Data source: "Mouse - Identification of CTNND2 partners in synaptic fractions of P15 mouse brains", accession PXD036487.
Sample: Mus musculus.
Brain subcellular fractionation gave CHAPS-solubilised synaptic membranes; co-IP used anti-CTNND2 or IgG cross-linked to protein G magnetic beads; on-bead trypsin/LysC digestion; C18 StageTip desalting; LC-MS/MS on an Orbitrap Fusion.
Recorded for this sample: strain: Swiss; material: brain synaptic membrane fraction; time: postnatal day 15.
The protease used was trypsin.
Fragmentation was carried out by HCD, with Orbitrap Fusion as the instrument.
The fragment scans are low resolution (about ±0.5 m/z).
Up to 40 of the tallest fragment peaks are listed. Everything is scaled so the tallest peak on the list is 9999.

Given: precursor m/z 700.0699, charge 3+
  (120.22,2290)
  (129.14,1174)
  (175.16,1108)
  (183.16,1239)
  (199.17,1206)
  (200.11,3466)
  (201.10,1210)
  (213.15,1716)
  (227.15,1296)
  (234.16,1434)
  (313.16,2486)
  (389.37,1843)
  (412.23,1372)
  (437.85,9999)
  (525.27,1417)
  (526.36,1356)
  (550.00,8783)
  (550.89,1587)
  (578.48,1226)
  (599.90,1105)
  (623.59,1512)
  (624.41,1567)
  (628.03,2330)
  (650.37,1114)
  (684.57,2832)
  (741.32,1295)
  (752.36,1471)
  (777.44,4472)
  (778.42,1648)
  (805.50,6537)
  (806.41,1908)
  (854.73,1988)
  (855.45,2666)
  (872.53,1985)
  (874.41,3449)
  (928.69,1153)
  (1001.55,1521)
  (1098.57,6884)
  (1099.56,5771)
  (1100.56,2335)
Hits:
  AQLVLVGATFPEGLNQLLSK	99%
Mass error: +2.1 ppm
Backbone bonds with an ion: 11 of 19
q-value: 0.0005
Protein: Probable ATP-dependent RNA helicase DDX28 (Ddx28, Q9CWT6)
Residues: 324-343
Fragment annotation: y2 234.16; y8 872.53; y9 1001.55; y10 1098.57; y10 2+ 550.00; y11 2+ 623.59; b2 200.11; b3 313.16; b4 412.23; b5 525.27; b6 624.41; b8 752.36; y1-H2O 129.14; y8-NH3 855.45; b2-NH3 183.16; y10 isotope 1099.56